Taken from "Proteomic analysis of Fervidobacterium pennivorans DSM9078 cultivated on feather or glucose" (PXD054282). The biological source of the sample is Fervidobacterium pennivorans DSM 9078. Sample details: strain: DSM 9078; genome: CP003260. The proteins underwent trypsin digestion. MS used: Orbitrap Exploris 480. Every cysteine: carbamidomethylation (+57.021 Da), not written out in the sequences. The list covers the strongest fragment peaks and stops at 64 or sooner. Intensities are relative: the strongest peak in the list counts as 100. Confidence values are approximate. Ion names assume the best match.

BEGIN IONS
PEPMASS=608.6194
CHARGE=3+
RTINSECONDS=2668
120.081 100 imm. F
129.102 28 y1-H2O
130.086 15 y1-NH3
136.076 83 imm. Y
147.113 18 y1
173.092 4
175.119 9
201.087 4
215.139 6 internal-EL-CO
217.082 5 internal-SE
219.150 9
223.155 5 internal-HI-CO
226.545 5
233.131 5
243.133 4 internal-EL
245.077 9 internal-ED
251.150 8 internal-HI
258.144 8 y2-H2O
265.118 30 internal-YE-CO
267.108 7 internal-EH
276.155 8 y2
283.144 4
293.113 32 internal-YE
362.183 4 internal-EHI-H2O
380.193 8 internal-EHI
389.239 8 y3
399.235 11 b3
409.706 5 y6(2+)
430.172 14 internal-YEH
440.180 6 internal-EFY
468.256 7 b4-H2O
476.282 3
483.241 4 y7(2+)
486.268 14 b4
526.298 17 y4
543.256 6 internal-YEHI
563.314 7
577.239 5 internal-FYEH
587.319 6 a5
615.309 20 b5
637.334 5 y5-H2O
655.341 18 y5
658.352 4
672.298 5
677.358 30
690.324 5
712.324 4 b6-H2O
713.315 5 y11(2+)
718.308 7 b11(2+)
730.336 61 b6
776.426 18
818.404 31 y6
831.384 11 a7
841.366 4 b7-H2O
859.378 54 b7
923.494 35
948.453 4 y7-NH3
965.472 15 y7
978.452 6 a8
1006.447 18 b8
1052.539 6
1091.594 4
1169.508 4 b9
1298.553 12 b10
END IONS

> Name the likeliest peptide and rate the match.
  RELSEDEFYEHIEK, very strong, 99%

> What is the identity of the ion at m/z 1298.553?
The ion b10 gives the peak at m/z 1298.553; it corresponds to the first 10 residues (RELSEDEFYE), charge 1+.

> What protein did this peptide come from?
SMODS-associated and fused to various effectors domain-containing protein (Ferpe_1557, H9UDN1), residues 274 to 287.